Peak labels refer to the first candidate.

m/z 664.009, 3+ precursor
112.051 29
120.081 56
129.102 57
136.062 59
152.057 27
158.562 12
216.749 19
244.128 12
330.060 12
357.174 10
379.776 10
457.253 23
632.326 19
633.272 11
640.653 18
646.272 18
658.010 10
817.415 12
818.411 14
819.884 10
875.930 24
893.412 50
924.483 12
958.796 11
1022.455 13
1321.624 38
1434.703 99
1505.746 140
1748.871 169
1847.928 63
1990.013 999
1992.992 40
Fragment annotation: 1321.624 y11 | 1434.703 y12 +L | 1505.746 y13 +A | 817.415 y14^2 +K | 1748.871 y15 +D | 1847.928 y16 +V | 924.483 y16^2 | 357.174 b4 | 658.010 precursor-H2O^3 | 1990.013 precursor
Proposed peptide: AAVDKALSNNMTRDTLNR
Estimated probability: 0.90
Modifications: none
Calculated monoisotopic mass: 1989.0062 Da
Matched intensity: 74%
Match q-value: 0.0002
From protein: Probable transcriptional regulatory protein YebC (yebC, P0A8A0)
Residues: 51-68
Taxon: Escherichia coli

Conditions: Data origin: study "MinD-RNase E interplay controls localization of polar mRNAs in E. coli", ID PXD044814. Sample: Escherichia coli. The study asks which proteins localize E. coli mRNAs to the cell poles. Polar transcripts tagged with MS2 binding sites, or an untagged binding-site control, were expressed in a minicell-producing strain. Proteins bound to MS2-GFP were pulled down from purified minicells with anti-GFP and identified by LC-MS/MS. Conditions of this sample: strain: chi1488 (minicell-producing); material: minicells (cell poles); extract: anti-GFP pull-down of MS2-GFP-bound RNA, on-bead tryptic digest. Proteolytic enzyme: trypsin. The measurements were made on Q Exactive Plus. Charge deconvolution was applied to those fragments whose charge was readable.